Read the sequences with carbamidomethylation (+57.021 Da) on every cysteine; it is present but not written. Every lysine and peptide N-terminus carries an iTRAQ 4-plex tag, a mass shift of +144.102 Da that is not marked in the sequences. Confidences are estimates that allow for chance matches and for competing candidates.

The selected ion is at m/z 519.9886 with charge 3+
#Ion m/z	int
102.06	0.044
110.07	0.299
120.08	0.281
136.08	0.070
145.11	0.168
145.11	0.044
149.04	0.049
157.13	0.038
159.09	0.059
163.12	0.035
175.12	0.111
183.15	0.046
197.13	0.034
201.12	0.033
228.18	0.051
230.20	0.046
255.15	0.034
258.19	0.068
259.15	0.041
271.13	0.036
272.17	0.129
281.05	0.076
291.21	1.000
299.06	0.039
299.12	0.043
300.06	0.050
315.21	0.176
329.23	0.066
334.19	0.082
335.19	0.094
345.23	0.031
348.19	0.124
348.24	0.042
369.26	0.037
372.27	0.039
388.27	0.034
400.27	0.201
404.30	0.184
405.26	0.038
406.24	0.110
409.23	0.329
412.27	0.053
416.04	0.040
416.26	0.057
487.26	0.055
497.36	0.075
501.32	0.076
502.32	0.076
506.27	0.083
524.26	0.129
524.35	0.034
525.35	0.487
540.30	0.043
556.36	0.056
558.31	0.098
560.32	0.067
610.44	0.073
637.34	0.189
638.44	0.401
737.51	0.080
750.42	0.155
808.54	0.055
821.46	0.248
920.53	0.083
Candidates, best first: {"GLPLLVALLDHPR": 0.99}
Mods: only the fixed ones; Bonds covered: 11 of 12; Protein match: Splicing regulator ARVCF (Arvcf, P98203); Observed mass: 1556.944 Da; Order not fixed by the main ion series: G1-L2
Annotated peaks: 110.07 immonium H, 145.11 cleaved tag, 175.12 y1, 255.15 y2-NH3, 272.17 y2, 315.21 b2, 409.23 y3, 412.27 b3, 497.36 a4, 524.26 y4, 525.35 b4, 610.44 a5, 637.34 y5, 638.44 b5, 737.51 b6, 750.42 y6, 808.54 b7, 821.46 y7, 920.53 y8

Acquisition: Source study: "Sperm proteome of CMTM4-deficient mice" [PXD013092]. Taxon: Mus musculus. Sample details: material: sperm; itraq mix: Cmtm4 knockout and wild type. Peptides were generated by digestion with trypsin. The data come from Q Exactive.